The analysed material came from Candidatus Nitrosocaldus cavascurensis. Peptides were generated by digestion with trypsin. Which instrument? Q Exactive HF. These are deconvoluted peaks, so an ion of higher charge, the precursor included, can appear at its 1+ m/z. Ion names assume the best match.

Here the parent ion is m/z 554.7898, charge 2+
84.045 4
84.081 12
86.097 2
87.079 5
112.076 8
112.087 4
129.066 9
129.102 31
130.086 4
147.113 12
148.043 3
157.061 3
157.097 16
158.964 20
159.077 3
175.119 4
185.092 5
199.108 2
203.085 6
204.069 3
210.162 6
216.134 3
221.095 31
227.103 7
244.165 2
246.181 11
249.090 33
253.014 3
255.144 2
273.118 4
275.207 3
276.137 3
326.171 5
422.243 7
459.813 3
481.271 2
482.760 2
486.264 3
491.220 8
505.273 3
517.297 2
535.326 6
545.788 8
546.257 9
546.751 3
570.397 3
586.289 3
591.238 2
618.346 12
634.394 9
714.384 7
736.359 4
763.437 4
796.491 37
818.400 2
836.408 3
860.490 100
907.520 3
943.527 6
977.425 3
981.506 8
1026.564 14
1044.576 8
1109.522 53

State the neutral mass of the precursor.
1107.565 Da; that is (m/z − 1.00728) times 2.

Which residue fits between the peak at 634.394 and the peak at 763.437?
The spacing of 129.043 matches glutamate (E), whose residue mass is 129.043.

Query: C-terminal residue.
Lysine, i.e. K.

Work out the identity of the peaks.
y1 +K (147.11), y2 +K (275.21), y3 +M[Oxidation] (422.24), y4 +I (535.33), y5 +V (634.39), y6 +E (763.44), y7 +P (860.49), y8++ +T (481.27), b2 +M[Oxidation]T (249.09), y1-H2O (129.10), y1-NH3 (130.09), y5-CH4SO (570.40), y7-CH4SO (796.49), y8-H2O (943.53), b2-CH4SO (185.09), a2 (221.10), precursor-H2O++ (545.79), internal PEV (326.17), internal PEVIM[Oxidation] (586.29), internal PEVIM[Oxidation]K (714.38), immonium E-H2O (84.05), immonium K-NH3 (84.08), immonium L/I (86.10)

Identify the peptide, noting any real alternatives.
M[Oxidation]TPEVIM[Oxidation]KK
ID confidence: firm, 99%
Other contenders: -

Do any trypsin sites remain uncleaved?
Uncut after K8; total 1.

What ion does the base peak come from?
Peak m/z 860.490 -> y7: the last 7 residues (PEVIMKK), charge 1+.

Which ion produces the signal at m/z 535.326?
Ion: y4. m/z: 535.326. Corresponds to the last 4 residues (IMKK), charge 1+.

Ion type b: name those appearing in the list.
b2.